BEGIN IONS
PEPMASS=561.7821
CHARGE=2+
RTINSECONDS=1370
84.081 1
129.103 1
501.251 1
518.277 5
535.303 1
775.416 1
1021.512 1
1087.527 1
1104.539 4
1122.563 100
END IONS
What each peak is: 518.277 = b4; 775.416 = b6 +KE; 501.251 = b4-NH3; 84.081 = imm. K-NH3
Candidate: RVFDKEGNGT
Certainty: 0.60
Alternatives: something unlisted (confidence 0.40)

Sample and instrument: Source organism: Homo sapiens. Experimental condition: run type: fraction series; strain: SK-N-MC expressing HLA-A*02:01; material: cells; health: Ewing sarcoma; treatment: untreated; extract: HLA class I peptides (bb7.2 immunoprecipitation); fraction: 9. No protease digestion was performed before the peptides were measured. The data come from Orbitrap Fusion.